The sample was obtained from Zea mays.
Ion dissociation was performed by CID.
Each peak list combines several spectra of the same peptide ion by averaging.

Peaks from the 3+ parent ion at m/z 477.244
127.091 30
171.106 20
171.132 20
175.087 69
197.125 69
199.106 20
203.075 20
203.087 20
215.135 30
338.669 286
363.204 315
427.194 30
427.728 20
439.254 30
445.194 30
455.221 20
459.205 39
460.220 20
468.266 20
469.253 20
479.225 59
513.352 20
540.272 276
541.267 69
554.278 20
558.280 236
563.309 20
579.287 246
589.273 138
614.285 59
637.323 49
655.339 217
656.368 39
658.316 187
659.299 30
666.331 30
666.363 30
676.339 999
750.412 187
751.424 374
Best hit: IEDVTPVPTDSTR, 0.90
Modified residues: none
Molecular formula: C60H100N16O24
Calculated monoisotopic mass: 1428.7096 Da
Bond coverage: 5 of 12
Order not shown by the fragments: I1-T5, T9-D10, S11-R13
Peak assignments:
mz,ion
676.339,y6
363.204,y3
338.669,y6 2+
540.272,b5-H2O
579.287,y5
558.280,b5
655.339,b6
658.316,y6-H2O
541.267,b5-H2O isotope
637.323,b6-H2O
215.135,a2
445.194,int. EDVT
659.299,y6-NH3
199.106,int. TP
427.728,y8-H2O 2+
460.220,y4-H2O